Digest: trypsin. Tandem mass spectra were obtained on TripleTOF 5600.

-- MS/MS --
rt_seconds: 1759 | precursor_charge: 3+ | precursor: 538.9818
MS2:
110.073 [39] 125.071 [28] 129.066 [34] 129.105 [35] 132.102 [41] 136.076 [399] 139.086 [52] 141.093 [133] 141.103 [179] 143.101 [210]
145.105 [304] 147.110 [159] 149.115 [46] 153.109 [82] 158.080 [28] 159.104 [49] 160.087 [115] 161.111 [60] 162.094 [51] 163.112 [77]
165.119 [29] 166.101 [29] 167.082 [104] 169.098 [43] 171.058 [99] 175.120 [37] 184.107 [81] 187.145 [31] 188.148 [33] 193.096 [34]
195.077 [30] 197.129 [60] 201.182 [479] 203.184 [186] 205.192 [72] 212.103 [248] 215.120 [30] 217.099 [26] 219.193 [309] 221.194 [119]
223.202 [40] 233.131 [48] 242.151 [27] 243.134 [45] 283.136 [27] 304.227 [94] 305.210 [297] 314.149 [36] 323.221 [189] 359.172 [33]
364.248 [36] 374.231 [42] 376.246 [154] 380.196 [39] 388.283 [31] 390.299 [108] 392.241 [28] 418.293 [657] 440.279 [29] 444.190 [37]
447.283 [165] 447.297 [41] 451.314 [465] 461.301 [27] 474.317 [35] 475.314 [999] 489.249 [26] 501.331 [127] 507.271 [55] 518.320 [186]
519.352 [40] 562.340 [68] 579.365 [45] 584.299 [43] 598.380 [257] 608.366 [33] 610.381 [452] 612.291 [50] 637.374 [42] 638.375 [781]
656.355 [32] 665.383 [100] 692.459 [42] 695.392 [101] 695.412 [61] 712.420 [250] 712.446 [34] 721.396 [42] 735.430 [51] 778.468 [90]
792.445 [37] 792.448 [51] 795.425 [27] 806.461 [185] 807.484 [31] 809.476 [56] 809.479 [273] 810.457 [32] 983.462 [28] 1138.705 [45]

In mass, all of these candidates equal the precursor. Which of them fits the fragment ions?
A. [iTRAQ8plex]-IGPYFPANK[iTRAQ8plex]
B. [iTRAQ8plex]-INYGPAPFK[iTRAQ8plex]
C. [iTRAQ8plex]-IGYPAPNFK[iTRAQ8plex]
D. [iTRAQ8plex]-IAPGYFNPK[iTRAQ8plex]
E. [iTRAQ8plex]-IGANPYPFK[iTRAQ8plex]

Pick C, [iTRAQ8plex]-IGYPAPNFK[iTRAQ8plex]. The b and y ions that match come to 4 for A, 4 for B, 9 for C, 4 for D and 4 for E.

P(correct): 0.99
What each peak is: 475.314: b2, 638.375: b3, 418.293: b1, 451.314: y1, 610.381: a3, 136.076: imm(Y), 305.210: tag ion, 809.479: y4, 598.380: y2, 712.420: y3, 212.103: internal PN, 806.461: b5, 390.299: a1, 695.392: y3-NH3, 778.468: a5, 184.107: internal PN-CO, 735.430: b4, 792.448: y4-NH3, 283.136: internal APN